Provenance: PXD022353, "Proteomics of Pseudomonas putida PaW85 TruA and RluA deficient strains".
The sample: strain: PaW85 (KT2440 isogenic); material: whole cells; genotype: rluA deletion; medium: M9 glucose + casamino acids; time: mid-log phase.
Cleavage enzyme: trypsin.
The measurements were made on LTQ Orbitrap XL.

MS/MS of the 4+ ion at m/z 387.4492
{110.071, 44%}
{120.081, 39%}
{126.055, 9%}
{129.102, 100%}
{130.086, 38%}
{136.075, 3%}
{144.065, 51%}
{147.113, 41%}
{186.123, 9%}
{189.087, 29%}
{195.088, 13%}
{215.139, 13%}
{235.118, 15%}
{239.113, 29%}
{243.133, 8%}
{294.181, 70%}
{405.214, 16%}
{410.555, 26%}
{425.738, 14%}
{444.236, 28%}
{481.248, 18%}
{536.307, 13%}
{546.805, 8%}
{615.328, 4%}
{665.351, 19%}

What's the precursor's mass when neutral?
1545.768 Da, where the mass equals 4 times (m/z − 1.00728).

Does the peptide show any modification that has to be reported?
The answer is no.

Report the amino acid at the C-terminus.
K, that is, lysine.

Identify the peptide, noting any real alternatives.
{"DTTHLEGKELEFK": 0.99}

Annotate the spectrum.
110.071	immonium H
120.081	immonium F
129.102	y(1)-H2O
130.086	y(1)-NH3
147.113	y(1)
186.123	GK internal
189.087	a(2)
215.139	LE-CO internal
239.113	TH internal
243.133	LE internal
294.181	y(2)
405.214	y(3)-H2O
410.555	y(10) 3+
425.738	y(7) 2+
444.236	y(11) 3+
481.248	y(8)-H2O 2+
536.307	y(4)
546.805	y(9) 2+
615.328	y(10) 2+
665.351	y(5)

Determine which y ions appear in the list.
y1, y2, y4, y5, y7, y9, y10 and y11.

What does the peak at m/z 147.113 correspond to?
You are looking at y(1) at m/z 147.113, which corresponds to the last residue (K), charge 1+.

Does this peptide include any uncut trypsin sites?
The chain stayed uncut after K8, which makes 1.